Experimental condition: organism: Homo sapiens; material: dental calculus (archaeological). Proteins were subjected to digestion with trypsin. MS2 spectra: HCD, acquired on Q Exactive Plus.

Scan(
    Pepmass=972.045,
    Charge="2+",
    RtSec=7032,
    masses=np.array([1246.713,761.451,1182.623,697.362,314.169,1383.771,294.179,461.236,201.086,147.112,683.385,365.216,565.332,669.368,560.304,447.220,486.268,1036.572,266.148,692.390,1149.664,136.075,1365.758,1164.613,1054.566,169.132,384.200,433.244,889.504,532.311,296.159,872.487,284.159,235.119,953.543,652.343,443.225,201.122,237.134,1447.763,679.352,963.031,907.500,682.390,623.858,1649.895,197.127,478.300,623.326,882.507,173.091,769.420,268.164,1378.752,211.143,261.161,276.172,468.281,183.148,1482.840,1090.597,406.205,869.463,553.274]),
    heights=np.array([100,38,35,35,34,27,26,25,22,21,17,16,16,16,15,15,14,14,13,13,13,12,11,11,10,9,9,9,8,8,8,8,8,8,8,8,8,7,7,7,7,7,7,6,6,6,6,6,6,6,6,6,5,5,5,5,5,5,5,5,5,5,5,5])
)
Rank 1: EAIFVHPLFQPVSLAFK
Match probability: 99%
Modifications: none
Chemical formula: C96H143N21O22
Matched intensity: 89%
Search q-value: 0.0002
Neutral mass: 1942.075 Da
Fragment ions: [(147.112, "y1"), (169.132, "int(PV-CO)"), (173.091, "a2"), (183.148, "int(PL-CO)"), (197.127, "int(PV)"), (201.086, "b2"), (201.122, "int(SL)"), (211.143, "int(PL)"), (235.119, "int(HP)"), (237.134, "int(VH)"), (266.148, "int(PVS-H2O)"), (284.159, "int(PVS)"), (294.179, "y2"), (296.159, "b3-H2O"), (314.169, "b3"), (365.216, "y3"), (384.200, "int(FVH)"), (433.244, "a4"), (443.225, "b4-H2O"), (461.236, "b4"), (468.281, "int(PVSLA)"), (478.300, "y4"), (486.268, "int(PLFQ)"), (532.311, "a5"), (560.304, "b5"), (565.332, "y5"), (623.858, "y11++"), (669.368, "a6"), (679.352, "b6-H2O"), (682.390, "int(PLFQPV)"), (683.385, "y12-H2O++"), (692.390, "y12++"), (697.362, "b6"), (761.451, "y7"), (872.487, "y8-NH3"), (889.504, "y8"), (907.500, "b8"), (963.031, "precursor-H2O++"), (1036.572, "y9"), (1054.566, "b9"), (1149.664, "y10"), (1164.613, "b10-H2O"), (1182.623, "b10"), (1246.713, "y11"), (1365.758, "y12-H2O"), (1378.752, "b12"), (1383.771, "y12"), (1447.763, "b13-H2O"), (1482.840, "y13"), (1649.895, "b15")]